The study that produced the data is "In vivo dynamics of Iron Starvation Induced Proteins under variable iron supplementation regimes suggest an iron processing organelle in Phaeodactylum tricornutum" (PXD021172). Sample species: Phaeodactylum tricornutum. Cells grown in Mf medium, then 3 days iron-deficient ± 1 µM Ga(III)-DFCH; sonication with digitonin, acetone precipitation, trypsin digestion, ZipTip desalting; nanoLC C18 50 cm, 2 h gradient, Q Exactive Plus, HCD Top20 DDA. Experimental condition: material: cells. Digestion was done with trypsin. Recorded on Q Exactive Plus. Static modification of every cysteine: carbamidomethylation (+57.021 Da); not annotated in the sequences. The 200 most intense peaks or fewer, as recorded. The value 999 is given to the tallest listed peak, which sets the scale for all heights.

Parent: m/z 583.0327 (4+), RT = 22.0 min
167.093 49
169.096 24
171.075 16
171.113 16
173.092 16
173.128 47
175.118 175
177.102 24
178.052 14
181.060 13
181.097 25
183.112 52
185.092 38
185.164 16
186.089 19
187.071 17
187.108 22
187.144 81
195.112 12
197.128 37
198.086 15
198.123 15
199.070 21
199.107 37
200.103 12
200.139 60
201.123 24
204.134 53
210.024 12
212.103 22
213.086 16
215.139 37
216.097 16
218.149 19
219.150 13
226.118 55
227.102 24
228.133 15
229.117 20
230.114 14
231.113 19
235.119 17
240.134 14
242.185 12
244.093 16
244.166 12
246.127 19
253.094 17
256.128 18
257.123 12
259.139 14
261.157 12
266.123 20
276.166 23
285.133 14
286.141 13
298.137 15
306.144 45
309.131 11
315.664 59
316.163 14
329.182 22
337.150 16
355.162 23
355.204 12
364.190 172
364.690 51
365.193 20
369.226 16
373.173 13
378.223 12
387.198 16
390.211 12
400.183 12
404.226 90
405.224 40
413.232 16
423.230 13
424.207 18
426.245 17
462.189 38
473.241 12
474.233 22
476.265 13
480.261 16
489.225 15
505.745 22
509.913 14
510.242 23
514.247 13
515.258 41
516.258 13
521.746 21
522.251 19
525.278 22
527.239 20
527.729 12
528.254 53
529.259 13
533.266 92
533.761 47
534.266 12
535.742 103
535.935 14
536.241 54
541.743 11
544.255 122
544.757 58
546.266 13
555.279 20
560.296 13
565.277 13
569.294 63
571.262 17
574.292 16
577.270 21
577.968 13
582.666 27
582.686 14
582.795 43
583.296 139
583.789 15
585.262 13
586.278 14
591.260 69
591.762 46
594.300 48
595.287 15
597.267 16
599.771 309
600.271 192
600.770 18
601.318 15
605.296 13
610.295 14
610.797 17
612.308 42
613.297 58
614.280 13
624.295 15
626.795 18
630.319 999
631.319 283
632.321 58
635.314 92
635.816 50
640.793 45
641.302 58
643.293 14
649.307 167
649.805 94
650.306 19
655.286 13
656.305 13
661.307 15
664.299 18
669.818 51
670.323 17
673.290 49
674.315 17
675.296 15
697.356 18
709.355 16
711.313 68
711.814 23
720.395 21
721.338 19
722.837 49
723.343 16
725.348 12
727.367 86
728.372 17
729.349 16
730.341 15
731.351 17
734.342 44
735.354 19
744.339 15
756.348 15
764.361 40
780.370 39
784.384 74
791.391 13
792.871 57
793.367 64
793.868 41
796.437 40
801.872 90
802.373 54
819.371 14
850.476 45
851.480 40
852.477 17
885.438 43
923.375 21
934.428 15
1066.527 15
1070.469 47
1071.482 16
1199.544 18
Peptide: KFHDQYNHQVFTGPPEQTR - confident, 99%
Elemental formula: C104H149N31O31; Calculated monoisotopic mass: 2328.1036 Da; Precursor error: -0.8 ppm; Matched intensity: 58%; Bond coverage: 16 of 18; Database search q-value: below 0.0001
Explained peaks:
630.32 → y5
599.77 → b9(2+)
631.32 → y5 iso1
600.27 → b9(2+) iso1
175.12 → y1
364.19 → y6(2+)
649.31 → b10(2+)
535.74 → b8(2+)
649.81 → b10(2+) iso1
533.27 → y4
404.23 → y3
801.87 → b13(2+)
727.37 → y6
784.38 → y7
591.26 → b9-17(2+)
793.37 → b13-17(2+)
200.14 → internal-QV-28
315.66 → y5(2+)
613.30 → y5-17
632.32 → y5 iso2
792.87 → b13-18(2+)
802.37 → b13(2+) iso1
536.24 → b8(2+) iso1
528.25 → b4
364.69 → y6(2+) iso1
722.84 → b11(2+)
1070.47 → b8
591.76 → b9-17(2+) iso1
640.79 → b10-17(2+)
306.14 → internal-FTG
734.34 → y18(3+)
885.44 → y8
612.31 → y5-18
515.26 → y4-18
793.87 → b13-17(2+) iso1
764.36 → b12-18(2+)
199.11 → internal-PE-28
227.10 → internal-PE
510.24 → b4-18
276.17 → b2
355.16 → internal-PEQ
212.10 → internal-QT-18
365.19 → internal-HQV
266.12 → internal-HQ
650.31 → b10(2+) iso2
600.77 → b9(2+) iso2
256.13 → internal-TGP
253.09 → internal-HD
728.37 → y6 iso1
709.36 → y6-18
387.20 → y3-17
216.10 → internal-DQ-28
244.09 → internal-DQ
337.15 → internal-PEQ-18
723.34 → b11(2+) iso1
413.23 → b3
228.13 → internal-QV
285.13 → internal-FH
230.11 → internal-QT
259.14 → b2-17
316.16 → y5(2+) iso1
819.37 → b6
656.31 → b5
529.26 → b4 iso1
516.26 → y4-18 iso1
400.18 → b9(3+)
534.27 → y4 iso1
195.11 → internal-PP